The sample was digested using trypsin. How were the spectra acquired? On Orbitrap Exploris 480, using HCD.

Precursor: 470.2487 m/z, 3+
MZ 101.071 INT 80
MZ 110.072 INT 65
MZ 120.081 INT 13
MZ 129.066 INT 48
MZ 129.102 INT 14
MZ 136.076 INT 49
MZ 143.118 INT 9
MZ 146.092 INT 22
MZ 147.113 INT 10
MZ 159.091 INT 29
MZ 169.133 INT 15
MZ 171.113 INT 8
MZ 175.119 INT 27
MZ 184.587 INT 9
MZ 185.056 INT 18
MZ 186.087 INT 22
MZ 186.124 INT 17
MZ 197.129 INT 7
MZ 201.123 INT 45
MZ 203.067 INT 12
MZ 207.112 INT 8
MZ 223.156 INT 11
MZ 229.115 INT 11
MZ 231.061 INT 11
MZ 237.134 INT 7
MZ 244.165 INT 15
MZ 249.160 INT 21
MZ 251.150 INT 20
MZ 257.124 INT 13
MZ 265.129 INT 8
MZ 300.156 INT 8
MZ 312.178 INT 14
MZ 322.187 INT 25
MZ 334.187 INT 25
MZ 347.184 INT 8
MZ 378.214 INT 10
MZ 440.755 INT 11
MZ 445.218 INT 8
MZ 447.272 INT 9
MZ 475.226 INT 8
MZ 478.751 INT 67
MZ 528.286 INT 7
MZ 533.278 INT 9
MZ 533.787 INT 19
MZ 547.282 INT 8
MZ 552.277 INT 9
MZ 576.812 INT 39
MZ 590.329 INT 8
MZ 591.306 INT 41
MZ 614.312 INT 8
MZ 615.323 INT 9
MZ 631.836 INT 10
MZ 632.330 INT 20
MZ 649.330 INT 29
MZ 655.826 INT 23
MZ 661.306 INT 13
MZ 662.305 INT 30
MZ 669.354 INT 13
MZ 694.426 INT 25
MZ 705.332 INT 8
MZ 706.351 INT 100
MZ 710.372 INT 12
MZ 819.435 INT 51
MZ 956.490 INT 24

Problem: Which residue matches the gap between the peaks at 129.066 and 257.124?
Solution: Subtraction gives 128.058, which matches the residue mass of glutamine (Q) (128.059).

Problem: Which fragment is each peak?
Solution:
101.071 a2+
110.072 imm(H)
120.081 imm(F)
129.066 b2+
143.118 int(LG-CO)
169.133 int(PV-CO)
171.113 int(LG)
175.119 y1+
186.087 int(GQ)
197.129 int(PV)
223.156 int(HL-CO)
237.134 int(VH)
251.150 int(HL)
257.124 b3+
322.187 y2+
334.187 int(PVH)
447.272 int(PVHL)
478.751 y8++
528.286 y9++
552.277 y4+
576.812 y10++
631.836 y11-H2O++
632.330 y11-NH3++
649.330 y5+
669.354 y12++
706.351 y6+
819.435 y7+
956.490 y8+

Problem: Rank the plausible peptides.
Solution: AGQPVHLGPTEFR, probability 99%

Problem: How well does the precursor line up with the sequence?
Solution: Taking 470.2492 as the calculated m/z, the error equals -1.2 ppm.

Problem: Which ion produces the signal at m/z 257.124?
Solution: Identity of m/z 257.124: b3+ - the first 3 residues (AGQ), charge 1+.